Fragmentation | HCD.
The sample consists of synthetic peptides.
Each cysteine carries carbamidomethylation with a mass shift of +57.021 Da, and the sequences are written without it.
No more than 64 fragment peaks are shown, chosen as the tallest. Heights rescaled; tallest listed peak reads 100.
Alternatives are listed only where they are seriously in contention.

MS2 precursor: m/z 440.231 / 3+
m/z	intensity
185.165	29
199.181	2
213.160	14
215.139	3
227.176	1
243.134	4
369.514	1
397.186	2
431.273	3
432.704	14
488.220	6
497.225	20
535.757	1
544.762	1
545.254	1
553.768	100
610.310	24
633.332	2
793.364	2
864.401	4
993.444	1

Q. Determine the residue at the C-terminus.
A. Arginine (R)

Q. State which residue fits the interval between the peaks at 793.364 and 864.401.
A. Here the gap is 71.037, a match for alanine (A) with its residue mass of 71.037.

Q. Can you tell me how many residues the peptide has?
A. Peptide length = 11 residues.

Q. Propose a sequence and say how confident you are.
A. VLLEACSDKQR [99%]

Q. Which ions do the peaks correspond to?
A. y3 +KQR = 431.273, y5 +SD = 633.332, y6 +C = 793.364, y6^2 = 397.186, y7 +A = 864.401, y7^2 = 432.704, y8 +E = 993.444, y8^2 = 497.225, y9^2 +L = 553.768, y9^3 = 369.514, y10^2 +L = 610.310, b2 +VL = 213.160, y8-18^2 = 488.220, y9-18^2 = 544.762, y9-17^2 = 545.254, a2 = 185.165, internal-LL-28 = 199.181, internal-LE-28 = 215.139, internal-LL = 227.176, internal-LE = 243.134